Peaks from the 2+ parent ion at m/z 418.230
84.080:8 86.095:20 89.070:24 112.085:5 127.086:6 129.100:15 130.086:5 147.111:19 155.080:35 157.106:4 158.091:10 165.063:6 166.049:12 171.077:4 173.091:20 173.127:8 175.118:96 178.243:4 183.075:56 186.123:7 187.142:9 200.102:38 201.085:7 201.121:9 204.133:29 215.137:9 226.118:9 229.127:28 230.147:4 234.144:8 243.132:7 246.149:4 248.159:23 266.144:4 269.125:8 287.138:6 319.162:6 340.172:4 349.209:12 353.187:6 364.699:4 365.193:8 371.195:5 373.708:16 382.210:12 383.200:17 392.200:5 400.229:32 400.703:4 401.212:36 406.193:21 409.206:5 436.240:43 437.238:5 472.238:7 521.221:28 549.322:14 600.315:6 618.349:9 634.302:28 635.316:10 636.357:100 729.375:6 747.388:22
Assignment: AQSISTTK
Match probability: 0.99
Matched intensity: 45% | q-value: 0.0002 | Measured neutral mass: 834.445 Da | Order taken from the database: A1-Q2
Interpreted peaks:
84.080 8 imm. K-17
86.095 20 imm. L/I
89.070 24 unknown
112.085 5 unknown
127.086 6 unknown
129.100 15 y1-18
130.086 5 y1-17
147.111 19 y1
155.080 35 unknown
157.106 4 unknown
158.091 10 unknown
165.063 6 unknown
166.049 12 unknown
171.077 4 unknown
173.091 20 unknown
173.127 8 int SI-28
175.118 96 unknown
178.243 4 unknown
183.075 56 b2-17
186.123 7 unknown
187.142 9 unknown
200.102 38 b2
201.085 7 unknown
201.121 9 int SI
204.133 29 unknown
215.137 9 unknown
226.118 9 unknown
229.127 28 unknown
230.147 4 y2-18
234.144 8 unknown
243.132 7 unknown
246.149 4 unknown
248.159 23 y2
266.144 4 unknown
269.125 8 b3-18
287.138 6 b3
319.162 6 unknown
340.172 4 unknown
349.209 12 y3
353.187 6 unknown
364.699 4 unknown
365.193 8 unknown
371.195 5 unknown
373.708 16 y7-18(2+)
382.210 12 b4-18
383.200 17 b4-17
392.200 5 unknown
400.229 32 unknown
400.703 4 unknown
401.212 36 unknown
406.193 21 unknown
409.206 5 unknown
436.240 43 y4
437.238 5 unknown
472.238 7 unknown
521.221 28 unknown
549.322 14 y5
600.315 6 unknown
618.349 9 y6-18
634.302 28 unknown
635.316 10 unknown
636.357 100 y6
729.375 6 unknown
747.388 22 y7-17

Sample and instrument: The sample: organism: Saccharomyces cerevisiae. Proteins were subjected to digestion with trypsin. Fragmentation technique: HCD.